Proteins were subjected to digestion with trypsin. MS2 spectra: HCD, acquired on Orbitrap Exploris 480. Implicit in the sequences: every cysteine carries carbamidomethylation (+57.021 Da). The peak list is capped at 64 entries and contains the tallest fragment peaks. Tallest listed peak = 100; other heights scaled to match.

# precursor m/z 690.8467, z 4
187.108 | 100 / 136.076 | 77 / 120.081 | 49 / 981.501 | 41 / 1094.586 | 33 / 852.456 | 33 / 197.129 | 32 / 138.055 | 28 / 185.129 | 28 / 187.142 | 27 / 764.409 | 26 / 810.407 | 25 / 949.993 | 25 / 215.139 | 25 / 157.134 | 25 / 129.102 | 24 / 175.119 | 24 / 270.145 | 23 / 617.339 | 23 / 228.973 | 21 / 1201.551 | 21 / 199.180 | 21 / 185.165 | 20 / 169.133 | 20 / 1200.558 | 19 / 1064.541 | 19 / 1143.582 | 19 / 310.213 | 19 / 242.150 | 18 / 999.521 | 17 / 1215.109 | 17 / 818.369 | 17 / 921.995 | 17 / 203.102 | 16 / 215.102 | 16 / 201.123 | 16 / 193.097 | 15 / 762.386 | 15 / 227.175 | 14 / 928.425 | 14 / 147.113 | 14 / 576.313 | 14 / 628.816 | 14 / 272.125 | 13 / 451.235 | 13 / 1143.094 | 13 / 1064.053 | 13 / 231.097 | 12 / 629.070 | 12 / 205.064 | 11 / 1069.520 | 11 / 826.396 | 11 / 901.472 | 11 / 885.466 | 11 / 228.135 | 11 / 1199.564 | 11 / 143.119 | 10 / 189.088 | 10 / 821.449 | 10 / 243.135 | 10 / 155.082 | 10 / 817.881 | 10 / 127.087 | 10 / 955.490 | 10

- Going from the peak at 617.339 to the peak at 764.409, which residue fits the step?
  Subtraction gives 147.070, which matches the residue mass of phenylalanine (F) (147.068).

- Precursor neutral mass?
  By the relation M = (m/z − 1.00728) × 4, M is 2759.358 Da.

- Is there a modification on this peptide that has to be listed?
  Yes, the following: oxidation on M3.

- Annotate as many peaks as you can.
  175.119 = y1; 617.339 = y5; 764.409 = y6; 901.472 = y7; 451.235 = y7++; 1143.582 = y9; 885.466 = y14++; 949.993 = y15++; 999.521 = y16++; 1064.053 = y17++; 1143.094 = y19++; 762.386 = y19+++; 1215.109 = y21++; 810.407 = y21+++; 185.129 = b2; 1201.551 = b12-H2O; 157.134 = a2; 120.081 = F immonium

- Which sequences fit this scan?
  IAM(+15.99)GSGTEVEEVRELIEHFNTVQR (0.99)
Probable co-eluting peptide: TSVLEYLNSISR, charge 2, m/z 691.37; its peaks: 189.088 = b2; 576.313 = y5; 852.456 = y7; 981.501 = y8; 1094.586 = y9